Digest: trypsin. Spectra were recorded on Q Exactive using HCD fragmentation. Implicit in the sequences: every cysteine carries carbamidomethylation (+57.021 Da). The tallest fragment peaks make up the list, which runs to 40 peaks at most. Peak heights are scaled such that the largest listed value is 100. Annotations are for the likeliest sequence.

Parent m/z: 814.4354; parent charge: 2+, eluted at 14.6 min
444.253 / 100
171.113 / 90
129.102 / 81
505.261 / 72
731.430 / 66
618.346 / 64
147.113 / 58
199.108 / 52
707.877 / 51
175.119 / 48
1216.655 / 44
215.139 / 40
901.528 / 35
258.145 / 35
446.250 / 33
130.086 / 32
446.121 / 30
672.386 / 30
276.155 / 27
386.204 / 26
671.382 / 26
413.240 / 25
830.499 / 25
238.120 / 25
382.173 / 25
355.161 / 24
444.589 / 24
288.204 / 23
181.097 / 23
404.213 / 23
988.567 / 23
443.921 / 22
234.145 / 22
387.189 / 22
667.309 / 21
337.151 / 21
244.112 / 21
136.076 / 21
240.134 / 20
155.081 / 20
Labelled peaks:
- y1 +K, 147.11
- y2 +E, 276.16
- y3 +Q, 404.21
- y4 +T, 505.26
- y5 +L, 618.35
- y6 +I, 731.43
- y7 +V, 830.50
- y8 +A, 901.53
- y9 +S, 988.57
- y12 +GGN, 1216.66
- y14²⁺ +PT, 707.88
- y1-H2O, 129.10
- y1-NH3, 130.09
- y2-H2O, 258.15
- y3-H2O, 386.20
- y3-NH3, 387.19
- internal AV, 171.11
- internal PT-H2O, 181.10
- internal PT, 199.11
- internal LT, 215.14
ID: GGVPTGGNSAVILTQEK
Posterior probability: 99%
Alternatives: -
PTMs: none | Precursor error: -0.9 ppm | Share of listed intensity explained: 61% | Bonds covered: 11 of 16 | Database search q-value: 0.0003 | Observed mass: 1626.856 Da